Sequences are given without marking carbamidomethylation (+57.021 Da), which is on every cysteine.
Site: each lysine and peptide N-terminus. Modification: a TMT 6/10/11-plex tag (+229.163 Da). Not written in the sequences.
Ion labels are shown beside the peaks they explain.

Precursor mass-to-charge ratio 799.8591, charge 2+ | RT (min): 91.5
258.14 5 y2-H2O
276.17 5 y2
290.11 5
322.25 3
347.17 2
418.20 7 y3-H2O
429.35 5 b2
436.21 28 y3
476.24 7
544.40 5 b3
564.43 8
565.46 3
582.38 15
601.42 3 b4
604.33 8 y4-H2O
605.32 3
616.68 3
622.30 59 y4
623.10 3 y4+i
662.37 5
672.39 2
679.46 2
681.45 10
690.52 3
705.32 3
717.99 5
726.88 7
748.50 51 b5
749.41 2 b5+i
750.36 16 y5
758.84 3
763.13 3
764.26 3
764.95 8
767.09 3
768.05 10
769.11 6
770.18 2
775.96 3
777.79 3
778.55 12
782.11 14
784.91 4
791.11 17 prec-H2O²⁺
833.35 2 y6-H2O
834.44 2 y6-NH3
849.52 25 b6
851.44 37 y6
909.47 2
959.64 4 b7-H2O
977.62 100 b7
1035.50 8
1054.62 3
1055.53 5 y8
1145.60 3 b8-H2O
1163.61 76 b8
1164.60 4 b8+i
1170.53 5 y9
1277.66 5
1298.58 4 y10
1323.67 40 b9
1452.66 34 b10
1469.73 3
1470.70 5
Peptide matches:
#1 AQDGFTQWCEQ 0.99
Modifications: only the fixed ones
Precursor mass error: +0.2 ppm
Matched intensity: 75%
Cleavages seen: 10 of 10
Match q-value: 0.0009
Protein match: GRB10-interacting GYF protein 2 (GIGYF2, Q6Y7W6)
Protein's organism: Homo sapiens
Precursor neutral mass: 1597.704 Da
Cleavage: one end was not made by the enzyme
Order not shown by the fragments: none

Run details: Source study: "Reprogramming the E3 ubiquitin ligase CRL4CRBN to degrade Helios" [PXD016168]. The sample derives from Homo sapiens. Experimental condition: run type: fraction series; strain: Jurkat; material: cells; health: T-cell acute lymphoblastic leukemia cell line; time: 4 hours; tmt channels: vehicle (DMSO) x3, ALV1 1 µM, ALV2 1 µM; fraction: 22. The peptides result from digestion with trypsin. For these measurements the instrument was Orbitrap Fusion Lumos and fragmentation was done by CID. MS2 resolution: low (0.5 m/z tolerance).